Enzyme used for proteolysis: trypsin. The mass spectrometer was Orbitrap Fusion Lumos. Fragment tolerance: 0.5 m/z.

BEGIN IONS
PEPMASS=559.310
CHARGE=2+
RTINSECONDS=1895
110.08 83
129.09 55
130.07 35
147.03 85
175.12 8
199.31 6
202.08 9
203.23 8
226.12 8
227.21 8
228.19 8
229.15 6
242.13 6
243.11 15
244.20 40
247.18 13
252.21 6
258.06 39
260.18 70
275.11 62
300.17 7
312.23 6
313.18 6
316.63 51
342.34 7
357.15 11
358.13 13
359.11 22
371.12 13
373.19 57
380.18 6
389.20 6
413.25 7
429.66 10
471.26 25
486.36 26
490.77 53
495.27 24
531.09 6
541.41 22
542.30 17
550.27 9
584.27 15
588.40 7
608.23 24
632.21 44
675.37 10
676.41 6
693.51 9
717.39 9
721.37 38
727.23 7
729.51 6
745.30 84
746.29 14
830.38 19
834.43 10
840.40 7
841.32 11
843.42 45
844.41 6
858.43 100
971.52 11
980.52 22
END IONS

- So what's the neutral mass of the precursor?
  Result 1116.605 Da; calc: (m/z − 1.00728) × 2.

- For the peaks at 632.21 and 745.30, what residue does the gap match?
  Peak-to-peak difference 113.09; matches leucine or isoleucine (L/I), residue mass 113.08.

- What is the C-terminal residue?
  Lysine, i.e. K.

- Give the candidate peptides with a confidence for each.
  #1 HHNQDLIIK | high

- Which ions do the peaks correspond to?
  y1-H2O+ = 129.09; y1+ = 147.03; y2-H2O+ = 242.13; y2-NH3+ = 243.11; a2+ = 247.18; y2+ = 260.18; b2+ = 275.11; b5++ = 316.63; b3-H2O+ = 371.12; y3+ = 373.19; b3+ = 389.20; y7-H2O++ = 413.25; b7++ = 429.66; y4+ = 486.36; y8++ = 490.77; precursor-H2O++ = 550.27; y5-NH3+ = 584.27; b5+ = 632.21; b6-H2O+ = 727.23; y6+ = 729.51; b6+ = 745.30; b6+ 13C = 746.29; a7+ = 830.38; b7-H2O+ = 840.40; b7-NH3+ = 841.32; y7+ = 843.42; y7+ 13C = 844.41; b7+ = 858.43; b8+ = 971.52; y8+ = 980.52

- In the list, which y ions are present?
  y1, y2, y3, y4, y6, y7 and y8.

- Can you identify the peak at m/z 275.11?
  mz=275.11; ion=b2+; description=the first 2 residues (HH), charge 1+

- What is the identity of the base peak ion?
  m/z 858.43, ion b7+, the first 7 residues (HHNQDLI), charge 1+.